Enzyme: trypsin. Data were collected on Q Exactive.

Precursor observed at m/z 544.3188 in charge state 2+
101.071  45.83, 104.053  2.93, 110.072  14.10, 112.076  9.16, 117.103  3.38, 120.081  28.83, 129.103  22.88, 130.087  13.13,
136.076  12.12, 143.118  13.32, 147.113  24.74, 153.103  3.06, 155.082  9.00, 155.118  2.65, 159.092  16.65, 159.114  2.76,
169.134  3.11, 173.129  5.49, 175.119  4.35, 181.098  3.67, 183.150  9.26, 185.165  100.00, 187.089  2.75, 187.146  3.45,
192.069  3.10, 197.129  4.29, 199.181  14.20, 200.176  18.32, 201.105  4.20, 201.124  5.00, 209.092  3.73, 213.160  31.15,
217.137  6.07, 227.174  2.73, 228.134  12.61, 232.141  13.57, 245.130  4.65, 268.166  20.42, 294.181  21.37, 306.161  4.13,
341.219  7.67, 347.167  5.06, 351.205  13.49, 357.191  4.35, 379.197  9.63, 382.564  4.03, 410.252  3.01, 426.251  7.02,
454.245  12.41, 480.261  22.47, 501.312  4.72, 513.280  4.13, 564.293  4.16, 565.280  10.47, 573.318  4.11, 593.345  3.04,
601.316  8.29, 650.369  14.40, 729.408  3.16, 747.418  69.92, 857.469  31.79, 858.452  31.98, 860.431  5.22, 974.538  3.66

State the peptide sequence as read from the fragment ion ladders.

Precursor neutral mass is 1086.623 Da (m/z 544.3188, charge state 2+).

y ladder from the C-terminus, baseline water + proton = 19.018:
y1 147.113: +128.095 = K
y2 294.181: +147.068 = F
y3 480.261: +186.080 = W
y4 593.345: +113.084 = L/I
y5 650.369: +57.024 = G
y6 747.418: +97.049 = P
y8 974.538: +227.120 = a gap that fits A + R, or L/I + N, or Q + V (order open)
What remains between the final y ion and the whole peptide (MH+)? 113.09 = L/I

With a proton (1.007) as the starting point, the b ladder from the N-terminus reads:
b2 213.160: +212.153 = a gap that fits L/I + V (order open)
b3 341.219: +128.059 = Q

Given the precursor mass, the b ion at 213.160 and the y ion at 974.538 break bonds that are 99.06 apart: V

The match is IVQPGLWFK (calculated mass 1086.623 Da). The mass differences alone cannot distinguish L from I.

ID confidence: 99%
Fragment assignments: [(147.113, "y1+"), (294.181, "y2+"), (480.261, "y3+"), (593.345, "y4+"), (650.369, "y5+"), (747.418, "y6+"), (974.538, "y8+"), (213.160, "b2+"), (341.219, "b3+"), (129.103, "y1-H2O+"), (130.087, "y1-NH3+"), (858.452, "y7-NH3+"), (185.165, "a2+"), (155.082, "internal-PG"), (228.134, "internal-VQ"), (268.166, "internal-PGL"), (357.191, "internal-GLW"), (454.245, "internal-PGLW"), (601.316, "internal-PGLWF"), (101.071, "Imm-Q"), (120.081, "Imm-F"), (159.092, "Imm-W")]